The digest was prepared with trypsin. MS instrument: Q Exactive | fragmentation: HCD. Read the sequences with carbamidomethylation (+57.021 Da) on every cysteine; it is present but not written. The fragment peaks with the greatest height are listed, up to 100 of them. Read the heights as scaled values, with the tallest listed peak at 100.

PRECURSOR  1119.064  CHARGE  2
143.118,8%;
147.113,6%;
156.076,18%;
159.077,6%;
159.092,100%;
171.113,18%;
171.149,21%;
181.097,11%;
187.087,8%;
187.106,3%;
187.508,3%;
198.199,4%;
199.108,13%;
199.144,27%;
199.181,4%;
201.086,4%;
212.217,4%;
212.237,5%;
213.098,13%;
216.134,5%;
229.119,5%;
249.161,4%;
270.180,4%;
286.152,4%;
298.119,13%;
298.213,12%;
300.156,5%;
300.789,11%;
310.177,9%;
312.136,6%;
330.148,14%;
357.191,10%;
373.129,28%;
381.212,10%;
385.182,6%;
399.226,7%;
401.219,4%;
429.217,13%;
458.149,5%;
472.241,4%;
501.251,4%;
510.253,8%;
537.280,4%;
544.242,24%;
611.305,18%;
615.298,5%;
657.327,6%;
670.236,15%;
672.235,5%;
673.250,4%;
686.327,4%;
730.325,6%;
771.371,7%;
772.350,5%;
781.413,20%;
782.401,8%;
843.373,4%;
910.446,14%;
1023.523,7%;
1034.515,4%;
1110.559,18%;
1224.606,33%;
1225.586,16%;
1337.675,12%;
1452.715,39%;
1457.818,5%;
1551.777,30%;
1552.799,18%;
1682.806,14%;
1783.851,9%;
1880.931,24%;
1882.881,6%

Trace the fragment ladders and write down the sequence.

Taking the precursor at m/z 1119.064 with its charge of 2+, we get a neutral mass of 2236.113 Da.

y-ion series, C-terminus onward, starting at 19.018 (water plus a proton):
y1 147.113: +128.095 = K
y2 310.177: +163.064 = Y
y3 381.212: +71.035 = A
y4 510.253: +129.041 = E
y5 611.305: +101.052 = T
y7 781.413: +170.108 = possibly A + V, or G + L/I (order not shown)
y8 910.446: +129.033 = E
y9 1023.523: +113.077 = L/I
y10 1110.559: +87.036 = S
y11 1224.606: +114.047 = N
y12 1337.675: +113.069 = L/I
y13 1452.715: +115.040 = D
y14 1551.777: +99.062 = V
y15 1682.806: +131.029 = M
y16 1783.851: +101.045 = T
Interval from the last y ion to the full peptide (MH+): 453.27 = a gap that this step does not resolve

Here is the b series, read from the N-terminus and starting from a proton (1.007):
b2 171.113: +170.106 = possibly A + V, or G + L/I (order not shown)
b3 357.191: +186.078 = W
b(n) 686.327: +329.136 = a gap that this step does not resolve

Across the two ladders, b 357.191 to the complement of y 1783.851: 97.09 = P

What the steps support is [gap 170.106]WPTMVDLNSLE[gap 170.108]TEAYK; they leave the rest open. L stands for leucine or isoleucine, which have the same mass.

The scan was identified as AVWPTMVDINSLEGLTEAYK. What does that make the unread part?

170.106: AV, 170.106 by calculation
170.108: GL, 170.106 by calculation
Its calculated mass is 2236.109 Da, and the precursor gives 2236.113.

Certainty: secure
Assigned peaks: y1 at 147.113, y2 at 310.177, y3 at 381.212, y4 at 510.253, y5 at 611.305, y7 at 781.413, y8 at 910.446, y9 at 1023.523, y10 at 1110.559, y11 at 1224.606, y12 at 1337.675, y13 at 1452.715, y14 at 1551.777, y15 at 1682.806, y16 at 1783.851, y17 at 1880.931, b2 at 171.113, b3 at 357.191, b6 at 686.327, b5-H2O at 537.280, a2 at 143.118, internal PT-H2O at 181.097, internal PT at 199.108, internal EA at 201.086, internal DI at 229.119, internal VW at 286.152, internal LEG at 300.156, internal PTM-H2O at 312.136, internal PTM at 330.148, internal WPT at 385.182, internal PTMV at 429.217, internal PTMVD at 544.242, internal PTMVDI at 657.327, Imm-W at 159.092